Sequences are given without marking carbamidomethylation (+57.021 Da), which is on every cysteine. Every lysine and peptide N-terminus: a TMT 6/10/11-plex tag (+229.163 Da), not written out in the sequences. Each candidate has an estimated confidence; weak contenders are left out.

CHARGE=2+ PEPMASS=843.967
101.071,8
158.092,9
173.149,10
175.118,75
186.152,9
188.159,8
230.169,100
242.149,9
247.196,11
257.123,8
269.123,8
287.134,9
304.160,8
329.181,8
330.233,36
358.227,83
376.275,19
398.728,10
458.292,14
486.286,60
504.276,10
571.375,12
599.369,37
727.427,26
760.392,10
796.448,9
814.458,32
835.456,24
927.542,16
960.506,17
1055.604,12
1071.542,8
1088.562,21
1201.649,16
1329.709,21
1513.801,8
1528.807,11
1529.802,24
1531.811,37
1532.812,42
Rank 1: QQIQSIQQSIER
Estimated confidence: near certain
Mods: only the fixed ones; Matched intensity: 78%; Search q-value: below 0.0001; From protein: NHP2-like protein 1 (Snu13, Q9D0T1); Protein's organism: Mus musculus; Residues whose order the peaks leave open: S9-I10
Annotated peaks: whole tag at 230.17, b1 at 358.23, y1 at 175.12, b2 at 486.29, b3 at 599.37, a1 at 330.23, b5 at 814.46, b4 at 727.43, precursor-NH3^2 at 835.46, y9 at 1088.56, y11 at 1329.71, y8 at 960.51, y10 at 1201.65, b6 at 927.54, a2 at 458.29, b7 at 1055.60, a3 at 571.38, y6 at 760.39, y4 at 504.28, b5-H2O at 796.45, int(QI) at 242.15, y1-NH3 at 158.09, y2-NH3 at 287.13, immonium Q at 101.07, int(QQ) at 257.12, int(IQS) at 329.18, y2 at 304.16, y9-NH3 at 1071.54

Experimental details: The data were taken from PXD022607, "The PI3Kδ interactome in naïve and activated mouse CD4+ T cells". The sample was obtained from Mus musculus. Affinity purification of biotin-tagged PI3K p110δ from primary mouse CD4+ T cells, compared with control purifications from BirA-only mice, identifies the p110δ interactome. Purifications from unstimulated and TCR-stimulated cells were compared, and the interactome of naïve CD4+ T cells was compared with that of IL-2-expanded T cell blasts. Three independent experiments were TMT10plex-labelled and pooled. Sample details: material: CD4+ T cell blasts; extract: streptavidin affinity purification; mixed: p110δ-AviTag vs control pull-down, unstimulated vs TCR-stimulated. Digest: trypsin. The fragmentation method was HCD, and the measurements were made on Q Exactive Plus.